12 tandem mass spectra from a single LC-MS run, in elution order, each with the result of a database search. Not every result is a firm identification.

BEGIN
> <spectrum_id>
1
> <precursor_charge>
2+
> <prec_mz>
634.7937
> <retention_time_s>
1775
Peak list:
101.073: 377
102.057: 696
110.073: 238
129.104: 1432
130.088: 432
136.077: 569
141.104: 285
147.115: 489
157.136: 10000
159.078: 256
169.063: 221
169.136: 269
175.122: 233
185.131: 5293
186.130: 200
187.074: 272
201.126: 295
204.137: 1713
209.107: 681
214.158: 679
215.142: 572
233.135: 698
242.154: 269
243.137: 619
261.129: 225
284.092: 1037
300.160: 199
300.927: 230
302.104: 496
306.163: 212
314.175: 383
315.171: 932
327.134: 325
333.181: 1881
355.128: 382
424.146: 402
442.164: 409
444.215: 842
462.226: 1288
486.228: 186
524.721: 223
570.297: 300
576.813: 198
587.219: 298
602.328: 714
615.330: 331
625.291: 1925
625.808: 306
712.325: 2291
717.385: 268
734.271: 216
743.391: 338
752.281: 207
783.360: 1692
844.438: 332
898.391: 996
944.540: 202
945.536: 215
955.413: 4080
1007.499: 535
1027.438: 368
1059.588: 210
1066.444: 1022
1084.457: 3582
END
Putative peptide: ALEGDASYEE[+57.0215]K
Posterior probability: 0.75
Fragment matches: {"102.06": "imm. E", "129.10": "y1-H2O", "130.09": "y1-NH3", "136.08": "imm. Y", "147.12": "y1", "157.14": "a2", "159.08": "int AS", "169.06": "int EG-H2O", "185.13": "b2", "187.07": "int EG", "215.14": "int LE-CO", "243.14": "int LE", "284.09": "int EGD-H2O", "300.16": "int LEG", "302.10": "int EGD", "314.18": "b3", "315.17": "y2-H2O", "333.18": "y2", "444.22": "y3-H2O", "462.23": "y3", "486.23": "b5", "625.29": "y4", "712.33": "y5", "783.36": "y6", "898.39": "y7", "955.41": "y8", "1066.44": "y9-H2O", "1084.46": "y9"}

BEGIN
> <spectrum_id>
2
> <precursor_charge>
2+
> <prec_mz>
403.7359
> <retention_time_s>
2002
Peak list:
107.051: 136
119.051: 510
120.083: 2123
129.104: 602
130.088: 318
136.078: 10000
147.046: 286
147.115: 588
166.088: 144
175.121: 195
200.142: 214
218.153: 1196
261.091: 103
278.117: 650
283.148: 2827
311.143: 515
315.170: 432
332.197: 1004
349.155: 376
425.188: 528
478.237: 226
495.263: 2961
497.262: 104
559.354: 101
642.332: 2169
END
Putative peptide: VM[+15.9949]IEVAK via the M+1 peak
Posterior probability: 0.70
Fragment matches: {"130.09": "y1-NH3", "147.12": "y1", "218.15": "y2", "332.20": "a3", "559.35": "y5"}

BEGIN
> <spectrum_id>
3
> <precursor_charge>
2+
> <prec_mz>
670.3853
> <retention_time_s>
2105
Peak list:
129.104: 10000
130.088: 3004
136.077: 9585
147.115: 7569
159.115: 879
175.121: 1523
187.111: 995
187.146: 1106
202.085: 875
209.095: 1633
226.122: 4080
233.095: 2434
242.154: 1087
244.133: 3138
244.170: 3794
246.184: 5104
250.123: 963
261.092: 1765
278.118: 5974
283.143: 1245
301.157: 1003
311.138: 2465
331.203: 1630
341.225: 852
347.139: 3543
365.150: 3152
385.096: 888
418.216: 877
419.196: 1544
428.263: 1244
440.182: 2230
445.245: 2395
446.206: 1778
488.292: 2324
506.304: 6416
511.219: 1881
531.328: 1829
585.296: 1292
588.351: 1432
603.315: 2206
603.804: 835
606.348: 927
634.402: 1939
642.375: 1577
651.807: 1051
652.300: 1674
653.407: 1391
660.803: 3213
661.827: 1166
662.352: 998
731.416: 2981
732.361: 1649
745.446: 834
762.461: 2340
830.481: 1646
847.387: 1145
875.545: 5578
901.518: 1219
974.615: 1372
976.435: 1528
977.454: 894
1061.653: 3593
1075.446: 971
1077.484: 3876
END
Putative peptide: YNSVLQKPYVK via the M+1 peak
Posterior probability: 0.99
Backbone bonds with an ion: 9 of 10
Fragment matches: {"129.10": "y1-H2O", "130.09": "y1-NH3", "136.08": "imm. Y", "147.12": "y1", "159.12": "int SV-CO", "187.11": "int SV", "202.09": "int NS", "242.15": "int LQ", "246.18": "y2", "250.12": "a2", "261.09": "b2-NH3", "278.12": "b2", "283.14": "int NSV-H2O", "301.16": "int NSV", "341.23": "int VLQ", "347.14": "b3-H2O", "365.15": "b3", "446.21": "b4-H2O", "488.29": "y4-H2O", "506.30": "y4", "531.33": "y9^2", "588.35": "y10^2", "634.40": "y5", "762.46": "y6", "875.55": "y7", "974.62": "y8", "1061.65": "y9"}

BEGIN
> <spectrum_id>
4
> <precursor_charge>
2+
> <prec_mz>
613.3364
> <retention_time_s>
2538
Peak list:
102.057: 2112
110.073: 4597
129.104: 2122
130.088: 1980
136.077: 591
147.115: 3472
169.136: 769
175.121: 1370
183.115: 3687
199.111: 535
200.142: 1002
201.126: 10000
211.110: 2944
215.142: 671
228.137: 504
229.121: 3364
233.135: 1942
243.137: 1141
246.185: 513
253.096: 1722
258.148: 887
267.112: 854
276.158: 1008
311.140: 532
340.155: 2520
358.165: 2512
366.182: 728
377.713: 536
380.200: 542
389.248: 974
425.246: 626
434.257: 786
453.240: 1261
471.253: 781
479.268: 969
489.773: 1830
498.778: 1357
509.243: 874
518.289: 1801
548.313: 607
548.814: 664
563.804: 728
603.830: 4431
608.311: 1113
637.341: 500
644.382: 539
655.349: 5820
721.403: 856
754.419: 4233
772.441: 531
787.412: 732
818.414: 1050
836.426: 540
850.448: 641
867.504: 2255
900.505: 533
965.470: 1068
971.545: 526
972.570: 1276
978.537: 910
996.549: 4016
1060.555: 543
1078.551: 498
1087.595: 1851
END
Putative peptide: EVELVHELEK via the M+1 peak
Posterior probability: 0.99
Backbone bonds with an ion: 9 of 9
Fragment matches: {"102.06": "a1", "110.07": "imm. H", "129.10": "y1-H2O", "130.09": "y1-NH3", "147.12": "y1", "201.13": "a2", "211.11": "b2-H2O", "215.14": "int EL-CO", "229.12": "b2", "243.14": "int EL", "258.15": "y2-H2O", "267.11": "int HE", "276.16": "y2", "340.16": "b3-H2O", "358.17": "b3", "366.18": "int VHE", "377.71": "y6^2", "380.20": "int HEL", "389.25": "y3", "434.26": "y7^2", "453.24": "b4-H2O", "471.25": "b4", "479.27": "int ELVH", "489.77": "y8-H2O^2", "498.78": "y8^2", "509.24": "int HELE", "518.29": "y4", "548.31": "y9^2", "548.81": "y9^2 iso1", "603.83": "precursor-H2O^2", "637.34": "y5-H2O", "655.35": "y5", "754.42": "y6", "818.41": "b7-H2O", "836.43": "b7", "867.50": "y7", "978.54": "y8-H2O", "996.55": "y8", "1078.55": "b9"}

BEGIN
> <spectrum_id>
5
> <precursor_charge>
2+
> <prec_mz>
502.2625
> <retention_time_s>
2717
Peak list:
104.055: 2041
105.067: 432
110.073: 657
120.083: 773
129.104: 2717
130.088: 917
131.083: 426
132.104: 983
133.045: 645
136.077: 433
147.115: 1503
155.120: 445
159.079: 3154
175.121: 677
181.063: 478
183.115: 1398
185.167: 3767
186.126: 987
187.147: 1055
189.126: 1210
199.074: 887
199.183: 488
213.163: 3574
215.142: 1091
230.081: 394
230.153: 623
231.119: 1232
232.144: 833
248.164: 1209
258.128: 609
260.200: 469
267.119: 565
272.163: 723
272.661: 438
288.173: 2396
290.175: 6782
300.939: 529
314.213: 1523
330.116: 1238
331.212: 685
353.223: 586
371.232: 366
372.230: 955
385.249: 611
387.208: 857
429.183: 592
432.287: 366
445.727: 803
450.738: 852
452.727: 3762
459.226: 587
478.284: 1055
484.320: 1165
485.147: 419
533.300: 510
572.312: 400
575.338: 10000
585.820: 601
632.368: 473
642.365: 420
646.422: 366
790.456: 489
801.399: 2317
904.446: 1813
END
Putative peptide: VMTD[-18.0106]PFVGR
Posterior probability: 0.45
Alternatives: VMT[-18.0106]DPFVGR [0.45]
Fragment matches for the first candidate: {"104.06": "imm. M", "120.08": "imm. F", "175.12": "y1", "231.12": "b2", "232.14": "y2", "288.17": "y5^2", "330.12": "int MTD[-18.0106]", "331.21": "y3", "387.21": "y7^2", "429.18": "b4", "452.73": "y8^2", "478.28": "y4", "575.34": "y5", "904.45": "y8"}

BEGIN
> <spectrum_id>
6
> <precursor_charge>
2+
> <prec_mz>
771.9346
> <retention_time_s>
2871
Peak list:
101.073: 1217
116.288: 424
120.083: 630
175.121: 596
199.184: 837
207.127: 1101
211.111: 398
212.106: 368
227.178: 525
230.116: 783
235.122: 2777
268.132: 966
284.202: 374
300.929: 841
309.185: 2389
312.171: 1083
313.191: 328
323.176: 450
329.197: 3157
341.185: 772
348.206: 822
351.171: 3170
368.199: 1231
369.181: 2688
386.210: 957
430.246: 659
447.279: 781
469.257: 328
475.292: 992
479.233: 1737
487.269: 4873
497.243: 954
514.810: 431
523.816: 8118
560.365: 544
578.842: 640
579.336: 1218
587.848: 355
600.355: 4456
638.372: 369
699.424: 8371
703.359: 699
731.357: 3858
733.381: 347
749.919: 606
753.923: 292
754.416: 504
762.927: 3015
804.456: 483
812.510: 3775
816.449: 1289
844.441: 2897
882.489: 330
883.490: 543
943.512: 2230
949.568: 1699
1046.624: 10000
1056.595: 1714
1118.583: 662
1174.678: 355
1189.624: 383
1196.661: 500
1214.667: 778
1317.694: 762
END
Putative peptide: LN[-17.0265]GTQPHIVIGTPGR
Posterior probability: 0.70
Fragment matches: {"101.07": "imm. Q", "175.12": "y1", "207.13": "int PH-CO", "211.11": "b2", "212.11": "int TQ-H2O", "230.12": "int TQ", "235.12": "int PH", "268.13": "b3", "312.17": "y3-NH3", "329.20": "y3", "341.19": "a4", "348.21": "int PHI", "351.17": "b4-H2O", "369.18": "b4", "430.25": "y4", "447.28": "int PHIV", "469.26": "y5-H2O", "475.29": "y9^2", "479.23": "b5-H2O", "487.27": "y5", "497.24": "b5", "514.81": "y10-H2O^2", "523.82": "y10^2", "560.37": "int PHIVI", "578.84": "y11-H2O^2", "579.34": "y11-NH3^2", "587.85": "y11^2", "600.36": "y6", "638.37": "y12^2", "699.42": "y7", "703.36": "a7", "731.36": "b7", "762.93": "precursor-H2O^2", "812.51": "y8", "816.45": "a8", "844.44": "b8", "943.51": "b9", "949.57": "y9", "1046.62": "y10", "1056.60": "b10", "1174.68": "y11", "1196.66": "b12-H2O", "1214.67": "b12"}

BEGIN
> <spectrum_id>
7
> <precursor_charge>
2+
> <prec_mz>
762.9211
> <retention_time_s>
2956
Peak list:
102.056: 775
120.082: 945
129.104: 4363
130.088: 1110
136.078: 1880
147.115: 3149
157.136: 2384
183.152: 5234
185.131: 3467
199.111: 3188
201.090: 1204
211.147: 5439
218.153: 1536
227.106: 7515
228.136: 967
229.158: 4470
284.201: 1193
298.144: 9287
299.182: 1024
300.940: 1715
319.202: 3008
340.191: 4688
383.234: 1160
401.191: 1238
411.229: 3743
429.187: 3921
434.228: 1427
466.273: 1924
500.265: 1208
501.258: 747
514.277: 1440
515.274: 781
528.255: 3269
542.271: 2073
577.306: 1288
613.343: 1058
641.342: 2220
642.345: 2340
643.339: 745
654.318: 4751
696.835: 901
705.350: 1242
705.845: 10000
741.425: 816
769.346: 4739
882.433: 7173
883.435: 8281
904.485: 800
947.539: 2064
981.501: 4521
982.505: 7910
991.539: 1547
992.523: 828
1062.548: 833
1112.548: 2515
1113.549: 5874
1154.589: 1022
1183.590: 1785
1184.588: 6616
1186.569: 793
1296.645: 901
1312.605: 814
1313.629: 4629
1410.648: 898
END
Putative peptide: KYAVDPQLDISFK via the M+1 peak
Posterior probability: 0.35
Fragment matches: {"120.08": "imm. F", "130.09": "y1-NH3", "136.08": "imm. Y", "147.12": "y1", "577.31": "b5", "1062.55": "y9"}

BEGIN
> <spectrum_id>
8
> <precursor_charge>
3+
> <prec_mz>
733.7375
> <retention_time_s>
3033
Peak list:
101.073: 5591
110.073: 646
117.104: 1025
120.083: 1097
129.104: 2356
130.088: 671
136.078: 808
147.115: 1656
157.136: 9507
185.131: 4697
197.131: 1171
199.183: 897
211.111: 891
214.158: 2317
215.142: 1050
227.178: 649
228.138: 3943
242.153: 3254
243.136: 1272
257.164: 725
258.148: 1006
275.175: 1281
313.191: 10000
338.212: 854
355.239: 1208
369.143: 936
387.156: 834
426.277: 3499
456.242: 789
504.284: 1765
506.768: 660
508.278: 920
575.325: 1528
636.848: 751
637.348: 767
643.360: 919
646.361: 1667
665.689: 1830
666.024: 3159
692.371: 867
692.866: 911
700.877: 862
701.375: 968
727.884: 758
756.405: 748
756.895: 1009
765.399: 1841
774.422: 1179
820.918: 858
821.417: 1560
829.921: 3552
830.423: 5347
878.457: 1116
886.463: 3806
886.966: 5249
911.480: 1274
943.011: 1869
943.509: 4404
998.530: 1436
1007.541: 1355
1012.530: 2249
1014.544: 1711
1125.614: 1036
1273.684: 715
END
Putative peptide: AIQLIEEQFITHQAATQQK via the M+2 peak
Posterior probability: 0.99
Backbone bonds with an ion: 16 of 18; Organism: Carnobacterium divergens
Fragment matches: {"101.07": "imm. Q", "110.07": "imm. H", "120.08": "imm. F", "129.10": "y1-H2O", "130.09": "y1-NH3", "147.12": "y1", "157.14": "a2", "185.13": "b2", "197.13": "int IT-H2O", "199.18": "int LI-CO", "214.16": "int IQ-CO", "215.14": "int IT", "227.18": "int LI", "242.15": "int IQ", "243.14": "int IE", "257.16": "y2-H2O", "258.15": "y2-NH3", "275.18": "y2", "313.19": "b3", "355.24": "int IQL", "369.14": "int EEQ-H2O", "387.16": "int EEQ", "426.28": "b4", "456.24": "y8^2", "504.28": "y4", "506.77": "y9^2", "575.33": "y5", "636.85": "y11^2", "637.35": "y11^2 iso1", "646.36": "y6", "692.37": "y12-NH3^2", "692.87": "y12-NH3^2 iso1", "700.88": "y12^2", "701.38": "y12^2 iso1", "756.41": "y7-H2O", "765.40": "y13^2", "774.42": "y7", "820.92": "y14-H2O^2", "821.42": "y14-H2O^2 iso1", "829.92": "y14^2", "830.42": "y14^2 iso1", "886.46": "y15^2", "886.97": "y15^2 iso1", "911.48": "y8", "943.01": "y16^2", "943.51": "y16^2 iso1", "998.53": "y17-NH3^2", "1012.53": "y9", "1125.61": "y10"}

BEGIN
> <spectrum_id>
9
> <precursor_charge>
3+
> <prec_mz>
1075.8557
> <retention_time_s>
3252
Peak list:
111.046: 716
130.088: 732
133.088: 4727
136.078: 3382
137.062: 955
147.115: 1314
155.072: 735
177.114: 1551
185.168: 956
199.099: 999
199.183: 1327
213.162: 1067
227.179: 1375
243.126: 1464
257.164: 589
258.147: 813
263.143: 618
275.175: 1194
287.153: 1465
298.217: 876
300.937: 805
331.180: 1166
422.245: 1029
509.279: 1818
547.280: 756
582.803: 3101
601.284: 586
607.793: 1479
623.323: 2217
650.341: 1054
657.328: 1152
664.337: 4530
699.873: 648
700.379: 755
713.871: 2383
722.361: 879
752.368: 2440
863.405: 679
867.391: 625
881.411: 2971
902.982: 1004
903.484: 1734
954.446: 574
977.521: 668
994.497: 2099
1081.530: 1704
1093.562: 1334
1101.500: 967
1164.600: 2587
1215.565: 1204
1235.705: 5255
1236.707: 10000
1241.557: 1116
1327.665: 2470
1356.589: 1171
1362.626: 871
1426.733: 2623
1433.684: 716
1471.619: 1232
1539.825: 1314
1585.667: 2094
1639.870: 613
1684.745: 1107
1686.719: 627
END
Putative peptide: LLAMDQGHQVAYVIVNDDC[+57.0215]SLEENSFQK via the M+2 peak
Posterior probability: 0.99
Backbone bonds with an ion: 20 of 27; Organism: Carnobacterium divergens
Fragment matches: {"130.09": "y1-NH3", "136.08": "imm. Y", "147.12": "y1", "185.17": "int VI-CO", "199.18": "a2", "213.16": "int VI", "227.18": "b2", "257.16": "y2-H2O", "258.15": "y2-NH3", "263.14": "int YV", "275.18": "y2", "298.22": "b3", "422.25": "y3", "509.28": "y4", "547.28": "b10^2", "582.80": "b11^2", "623.32": "y5", "664.34": "b12^2", "713.87": "b13^2", "752.37": "y6", "863.41": "y7-H2O", "881.41": "y7", "994.50": "b9", "1081.53": "y9", "1093.56": "b10", "1164.60": "b11", "1241.56": "y10", "1327.67": "b12", "1356.59": "y11", "1426.73": "b13", "1471.62": "y12", "1539.83": "b14", "1585.67": "y13", "1684.75": "y14"}

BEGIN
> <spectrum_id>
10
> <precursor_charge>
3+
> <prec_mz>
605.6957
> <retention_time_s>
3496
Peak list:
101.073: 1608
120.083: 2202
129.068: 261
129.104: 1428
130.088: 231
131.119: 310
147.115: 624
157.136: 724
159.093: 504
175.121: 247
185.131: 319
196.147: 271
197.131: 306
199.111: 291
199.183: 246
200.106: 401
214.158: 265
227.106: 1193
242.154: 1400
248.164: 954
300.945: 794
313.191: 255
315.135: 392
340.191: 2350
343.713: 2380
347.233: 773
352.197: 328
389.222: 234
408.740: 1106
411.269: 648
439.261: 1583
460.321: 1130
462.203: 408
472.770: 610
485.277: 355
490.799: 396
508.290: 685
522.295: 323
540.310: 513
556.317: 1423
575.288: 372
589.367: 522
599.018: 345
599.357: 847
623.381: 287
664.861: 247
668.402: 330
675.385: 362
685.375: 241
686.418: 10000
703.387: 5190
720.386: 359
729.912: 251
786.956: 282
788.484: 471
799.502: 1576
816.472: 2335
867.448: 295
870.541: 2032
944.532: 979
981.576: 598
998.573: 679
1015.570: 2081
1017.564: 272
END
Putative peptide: KINEAFLQALPELVTK via the M+1 peak
Posterior probability: 0.99
Backbone bonds with an ion: 12 of 15; Organism: Carnobacterium divergens
Fragment matches: {"101.07": "imm. Q", "120.08": "imm. F", "129.10": "y1-H2O", "130.09": "y1-NH3", "147.12": "y1", "157.14": "int AL-CO", "185.13": "int AL", "199.11": "int PE-CO", "200.11": "int QA", "214.16": "int LQ-CO", "227.11": "int PE", "242.15": "int LQ", "248.16": "y2", "313.19": "int LQA", "315.14": "int NEA", "340.19": "int LPE", "343.71": "y6^2", "347.23": "y3", "352.20": "b6^2", "389.22": "int FLQ", "408.74": "b7^2", "439.26": "int PELV", "460.32": "y4", "462.20": "int NEAF", "472.77": "b8^2", "485.28": "b4", "490.80": "y9-H2O^2", "508.29": "b9^2", "540.31": "int PELVT", "556.32": "b5", "589.37": "y5", "599.36": "precursor-H2O^3", "668.40": "y6-H2O", "685.38": "b6-H2O", "686.42": "y6", "703.39": "b6", "799.50": "y7", "816.47": "b7", "870.54": "y8", "944.53": "b8", "981.58": "y9-NH3", "1015.57": "b9"}

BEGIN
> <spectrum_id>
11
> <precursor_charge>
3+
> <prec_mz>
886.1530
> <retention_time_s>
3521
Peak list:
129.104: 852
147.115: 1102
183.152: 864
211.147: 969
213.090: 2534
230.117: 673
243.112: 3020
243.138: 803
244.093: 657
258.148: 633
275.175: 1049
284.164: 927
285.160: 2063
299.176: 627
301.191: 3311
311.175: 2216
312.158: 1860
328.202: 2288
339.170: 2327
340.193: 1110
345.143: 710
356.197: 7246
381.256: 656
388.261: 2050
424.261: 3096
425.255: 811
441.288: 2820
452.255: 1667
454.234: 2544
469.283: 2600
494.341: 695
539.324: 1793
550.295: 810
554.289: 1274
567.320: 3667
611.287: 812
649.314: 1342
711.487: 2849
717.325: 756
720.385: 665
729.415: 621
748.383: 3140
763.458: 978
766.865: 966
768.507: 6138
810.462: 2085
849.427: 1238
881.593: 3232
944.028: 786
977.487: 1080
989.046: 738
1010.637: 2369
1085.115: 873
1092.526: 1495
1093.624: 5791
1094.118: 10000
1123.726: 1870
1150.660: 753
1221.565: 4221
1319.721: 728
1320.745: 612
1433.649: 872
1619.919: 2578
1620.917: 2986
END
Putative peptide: RSNYQVTQDEPDVLEIGPLIIQK via the M+1 peak
Posterior probability: 0.99
Backbone bonds with an ion: 15 of 22; Organism: Carnobacterium divergens
Fragment matches: {"129.10": "y1-H2O", "147.12": "y1", "258.15": "y2-NH3", "275.18": "y2", "312.16": "int PDV", "345.14": "int TQD", "381.26": "int IGPL", "388.26": "y3", "554.29": "int PDVLE", "611.29": "b10^2", "649.31": "b5", "711.49": "y6", "717.33": "b12^2", "720.39": "a6", "748.38": "b6", "766.87": "b13^2", "768.51": "y7", "849.43": "b7", "881.59": "y8", "977.49": "b8", "1010.64": "y9", "1092.53": "b9", "1123.73": "y10", "1221.57": "b10", "1433.65": "b12"}

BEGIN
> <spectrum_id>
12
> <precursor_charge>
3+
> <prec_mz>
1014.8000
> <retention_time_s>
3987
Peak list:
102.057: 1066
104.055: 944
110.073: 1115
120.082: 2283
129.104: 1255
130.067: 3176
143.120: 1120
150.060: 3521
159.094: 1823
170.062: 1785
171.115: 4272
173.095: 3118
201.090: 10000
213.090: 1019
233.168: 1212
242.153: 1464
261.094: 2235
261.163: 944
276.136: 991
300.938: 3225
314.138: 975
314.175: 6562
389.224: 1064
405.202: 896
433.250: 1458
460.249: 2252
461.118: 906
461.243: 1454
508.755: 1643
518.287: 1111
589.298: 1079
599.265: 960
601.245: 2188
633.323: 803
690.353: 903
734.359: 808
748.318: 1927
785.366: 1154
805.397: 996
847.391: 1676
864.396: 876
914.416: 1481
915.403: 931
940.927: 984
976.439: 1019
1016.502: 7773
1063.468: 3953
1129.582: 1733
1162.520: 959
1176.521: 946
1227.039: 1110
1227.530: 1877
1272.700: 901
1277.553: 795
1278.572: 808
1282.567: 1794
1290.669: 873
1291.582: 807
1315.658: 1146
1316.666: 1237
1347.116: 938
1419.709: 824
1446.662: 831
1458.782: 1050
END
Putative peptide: AELFQTMLDKLEDDDDVSEVFHNAEM via the M+1 peak
Posterior probability: 0.99
Backbone bonds with an ion: 15 of 25
Fragment matches: {"102.06": "imm. E", "104.06": "imm. M", "110.07": "imm. H", "120.08": "imm. F", "150.06": "y1", "173.10": "a2", "201.09": "b2", "233.17": "int LF-CO", "261.09": "y2-H2O", "261.16": "int LF", "276.14": "int FQ", "314.18": "b3", "389.22": "int LFQ", "433.25": "a4", "461.12": "int DDDD", "461.24": "b4", "589.30": "b5", "601.25": "y5", "690.35": "b6", "748.32": "y6", "847.39": "y7", "976.44": "y8", "1063.47": "y9", "1162.52": "y10", "1176.52": "y20^2", "1227.04": "y21^2", "1227.53": "y21^2 iso1", "1272.70": "b11-H2O", "1277.55": "y11", "1282.57": "y22-NH3^2", "1290.67": "b11", "1419.71": "b12", "1446.66": "b25^2"}

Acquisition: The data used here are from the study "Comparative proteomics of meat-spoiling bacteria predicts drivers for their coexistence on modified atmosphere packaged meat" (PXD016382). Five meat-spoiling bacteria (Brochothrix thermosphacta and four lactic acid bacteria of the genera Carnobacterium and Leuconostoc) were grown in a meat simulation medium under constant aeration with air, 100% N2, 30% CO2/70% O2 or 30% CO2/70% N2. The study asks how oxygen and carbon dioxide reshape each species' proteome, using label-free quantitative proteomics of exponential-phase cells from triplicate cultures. Sample details: material: bacterial cells; medium: meat simulation medium; time: exponential growth phase. The proteins underwent trypsin digestion. MS/MS on Q Exactive HF-X, fragmentation by HCD.